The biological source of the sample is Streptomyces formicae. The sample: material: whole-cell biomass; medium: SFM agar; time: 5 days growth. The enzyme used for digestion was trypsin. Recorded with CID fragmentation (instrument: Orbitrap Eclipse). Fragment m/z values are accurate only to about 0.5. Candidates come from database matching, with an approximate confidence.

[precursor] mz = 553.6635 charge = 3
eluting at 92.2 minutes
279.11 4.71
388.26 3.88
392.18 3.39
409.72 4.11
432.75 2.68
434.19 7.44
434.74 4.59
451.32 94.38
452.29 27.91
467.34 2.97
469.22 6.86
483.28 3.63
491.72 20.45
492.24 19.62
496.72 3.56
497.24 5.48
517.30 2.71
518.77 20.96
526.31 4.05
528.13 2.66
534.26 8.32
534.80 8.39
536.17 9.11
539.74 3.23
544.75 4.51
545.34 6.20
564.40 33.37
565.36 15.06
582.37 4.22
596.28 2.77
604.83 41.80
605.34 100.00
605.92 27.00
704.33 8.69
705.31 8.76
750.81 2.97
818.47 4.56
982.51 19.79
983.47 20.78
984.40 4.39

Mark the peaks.
451.32 -> y1 | 604.83 -> b8^2 | 564.40 -> y2 | 452.29 -> y1 M+1 | 491.72 -> b6^2 | 982.51 -> b6 | 565.36 -> y2 M+1 | 704.33 -> b4 | 534.26 -> a2

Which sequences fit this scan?
(+304.21)-AWAAYDLLK(+304.21)
Est. probability: 0.99
Could also be: n/a

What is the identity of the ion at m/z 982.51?
The annotation at m/z 982.51 is b6, which stands for the first 6 residues (AWAAYD), charge 1+.

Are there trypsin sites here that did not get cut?
No missed sites.

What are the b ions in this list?
b4, b6 and b8.